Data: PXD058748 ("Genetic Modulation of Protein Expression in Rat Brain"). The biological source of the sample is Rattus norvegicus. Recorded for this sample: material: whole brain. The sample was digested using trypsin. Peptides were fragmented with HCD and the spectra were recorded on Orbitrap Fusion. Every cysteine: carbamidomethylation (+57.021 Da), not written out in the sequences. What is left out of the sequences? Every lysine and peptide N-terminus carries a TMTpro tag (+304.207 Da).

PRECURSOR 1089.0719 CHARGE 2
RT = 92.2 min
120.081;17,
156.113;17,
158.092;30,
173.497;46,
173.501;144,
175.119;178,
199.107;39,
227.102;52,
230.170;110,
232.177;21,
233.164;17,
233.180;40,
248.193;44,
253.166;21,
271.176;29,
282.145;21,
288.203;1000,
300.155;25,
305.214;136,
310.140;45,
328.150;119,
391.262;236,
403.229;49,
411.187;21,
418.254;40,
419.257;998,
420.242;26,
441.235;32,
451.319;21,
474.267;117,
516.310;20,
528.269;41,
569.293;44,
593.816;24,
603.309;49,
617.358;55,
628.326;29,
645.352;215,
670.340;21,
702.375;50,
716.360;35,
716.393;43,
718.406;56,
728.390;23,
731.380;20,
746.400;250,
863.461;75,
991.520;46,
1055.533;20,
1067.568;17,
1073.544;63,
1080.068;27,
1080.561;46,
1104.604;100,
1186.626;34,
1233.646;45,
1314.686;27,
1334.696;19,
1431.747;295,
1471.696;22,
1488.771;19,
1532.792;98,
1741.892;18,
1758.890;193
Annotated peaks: y1 (175.119); y2 (288.203); y3 (403.229); y4 (474.267); y5 (603.309); y6 (716.393); y7 (863.461); y8 (991.520); y9 (1104.604); y10 (1233.646); y11 (1334.696); y12 (1431.747); y13 (1532.792); y15 (1758.890); b1 (419.257); b2 (516.310); b3 (645.352); b4 (746.400); b7 (1073.544); b8 (1186.626); b9 (1314.686); y1-NH3 (158.092); y2-NH3 (271.176); b3-NH3 (628.326); b4-H2O (728.390); b7-H2O (1055.533); a1 (391.262); a3 (617.358); a4 (718.406); parent-H2O²⁺ (1080.068); parent-NH3²⁺ (1080.561); int(TP) (199.107); int(PE) (227.102); int(TPT-H2O) (282.145); int(TPT) (300.155); int(PET-H2O) (310.140); int(PET) (328.150); int(PTEL) (441.235); int(PTELQ) (569.293); int(PTELQF) (716.360); imm. F (120.081); intact tag (305.214)
Best match: NPETPTELQFIEADLR
Match probability: 0.99
Molecular formula: C90[13C]7H154N22[15N]2O32
Precursor mass error: -2.0 ppm
Share of listed intensity explained: 86%
Neutral mass: 2176.129 Da
Stretches of unproven order: none